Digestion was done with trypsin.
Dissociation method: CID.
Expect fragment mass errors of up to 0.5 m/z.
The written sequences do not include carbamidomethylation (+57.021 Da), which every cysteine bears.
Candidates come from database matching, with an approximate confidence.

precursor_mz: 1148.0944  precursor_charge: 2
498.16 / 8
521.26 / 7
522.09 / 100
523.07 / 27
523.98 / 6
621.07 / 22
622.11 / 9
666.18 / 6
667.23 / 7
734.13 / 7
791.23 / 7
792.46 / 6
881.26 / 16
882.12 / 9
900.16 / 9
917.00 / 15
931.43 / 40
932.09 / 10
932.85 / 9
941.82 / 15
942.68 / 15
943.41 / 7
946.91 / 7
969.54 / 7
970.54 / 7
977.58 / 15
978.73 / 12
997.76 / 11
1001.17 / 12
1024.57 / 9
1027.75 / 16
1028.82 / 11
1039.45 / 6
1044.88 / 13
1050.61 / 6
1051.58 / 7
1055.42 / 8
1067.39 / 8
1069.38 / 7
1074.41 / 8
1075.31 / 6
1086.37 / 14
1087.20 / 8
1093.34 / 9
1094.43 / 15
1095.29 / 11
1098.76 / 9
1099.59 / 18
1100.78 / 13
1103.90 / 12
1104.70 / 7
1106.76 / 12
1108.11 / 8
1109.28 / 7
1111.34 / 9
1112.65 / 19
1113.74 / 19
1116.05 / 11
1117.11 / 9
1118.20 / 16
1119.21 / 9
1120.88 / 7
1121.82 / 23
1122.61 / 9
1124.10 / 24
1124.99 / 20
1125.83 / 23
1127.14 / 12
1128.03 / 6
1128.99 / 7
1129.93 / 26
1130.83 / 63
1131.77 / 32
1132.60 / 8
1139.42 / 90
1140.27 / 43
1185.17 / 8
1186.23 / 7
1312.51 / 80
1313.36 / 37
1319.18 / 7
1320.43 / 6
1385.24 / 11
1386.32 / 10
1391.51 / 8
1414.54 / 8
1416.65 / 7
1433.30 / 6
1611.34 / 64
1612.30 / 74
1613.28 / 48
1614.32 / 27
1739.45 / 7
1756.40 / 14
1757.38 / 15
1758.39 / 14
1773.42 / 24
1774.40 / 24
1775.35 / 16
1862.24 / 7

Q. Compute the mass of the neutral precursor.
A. It comes to 2294.174 Da, via (m/z − 1.00728) × 2.

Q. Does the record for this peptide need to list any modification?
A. Negative.

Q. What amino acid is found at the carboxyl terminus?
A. That is arginine (R).

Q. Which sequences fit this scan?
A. QLVASGKPENFGGEFLVPSYR - high

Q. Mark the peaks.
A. 522.09 y4, 523.07 y4 isotope, 621.07 y5, 622.11 y5 isotope, 666.18 b7-H2O, 667.23 b7-NH3, 734.13 y6, 881.26 y7, 882.12 y7 isotope, 1067.39 y9, 1414.54 b14, 1611.34 y14

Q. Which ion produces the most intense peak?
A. m/z 522.09 is due to y4, that is, the last 4 residues (PSYR), charge 1+.

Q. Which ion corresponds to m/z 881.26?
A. The ion at m/z 881.26 is y7, corresponding to the last 7 residues (FLVPSYR), charge 1+.

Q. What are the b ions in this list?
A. b14.

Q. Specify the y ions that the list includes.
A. y4, y5, y6, y7, y9 and y14.